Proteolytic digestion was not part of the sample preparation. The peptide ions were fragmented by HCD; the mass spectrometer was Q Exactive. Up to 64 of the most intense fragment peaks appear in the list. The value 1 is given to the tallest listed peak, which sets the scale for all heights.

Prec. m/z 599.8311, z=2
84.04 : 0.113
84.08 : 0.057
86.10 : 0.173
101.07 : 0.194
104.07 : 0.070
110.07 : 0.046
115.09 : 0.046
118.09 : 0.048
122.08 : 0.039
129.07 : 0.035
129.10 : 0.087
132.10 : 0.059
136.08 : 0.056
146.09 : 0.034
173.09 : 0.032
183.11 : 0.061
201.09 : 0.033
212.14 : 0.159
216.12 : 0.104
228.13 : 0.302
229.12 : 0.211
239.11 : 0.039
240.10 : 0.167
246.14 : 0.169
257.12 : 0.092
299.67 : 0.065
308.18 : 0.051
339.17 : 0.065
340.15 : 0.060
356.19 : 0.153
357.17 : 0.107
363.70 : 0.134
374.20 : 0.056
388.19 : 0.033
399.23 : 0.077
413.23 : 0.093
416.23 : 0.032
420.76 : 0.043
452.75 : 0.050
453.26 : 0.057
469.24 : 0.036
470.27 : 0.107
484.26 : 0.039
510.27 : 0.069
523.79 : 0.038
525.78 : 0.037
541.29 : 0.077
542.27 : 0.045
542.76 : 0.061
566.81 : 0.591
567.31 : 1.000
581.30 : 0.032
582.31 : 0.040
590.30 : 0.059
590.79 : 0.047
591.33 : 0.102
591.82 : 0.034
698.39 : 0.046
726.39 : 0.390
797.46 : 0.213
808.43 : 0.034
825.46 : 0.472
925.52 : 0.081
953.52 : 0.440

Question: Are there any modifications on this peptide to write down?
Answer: Negative.

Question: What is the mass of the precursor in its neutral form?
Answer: Take the m/z, subtract 1.00728, multiply what remains by 2, and you get 1197.648 Da.

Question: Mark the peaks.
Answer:
y1 +V: 118.09
y2 +Q: 246.14
y3 +Q: 374.20
b3 +REL: 399.23
b4 +A: 470.27
b5^2+ +Q: 299.67
b6 +Q: 726.39
b6^2+: 363.70
b7 +V: 825.46
b7^2+: 413.23
b8 +Q: 953.52
b9^2+ +Q: 541.29
y2-H2O: 228.13
y2-NH3: 229.12
y3-H2O: 356.19
y3-NH3: 357.17
b5-NH3: 581.30
b7-NH3: 808.43
a6: 698.39
a7: 797.46
a8: 925.52
Imm-E-H2O: 84.04
Imm-L/I: 86.10
Imm-Q: 101.07

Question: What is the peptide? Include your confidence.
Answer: RELAQQVQQV (prob. 0.99)

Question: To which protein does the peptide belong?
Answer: Probable ATP-dependent RNA helicase DDX5 (DDX5, P17844), residues 177 to 186; the same sequence is also encoded elsewhere (other genes: 1).

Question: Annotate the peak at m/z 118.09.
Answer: The peak at m/z 118.09 belongs to y1, i.e. the last residue (V), charge 1+.

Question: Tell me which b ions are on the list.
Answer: b3, b4, b5, b6, b7, b8 and b9.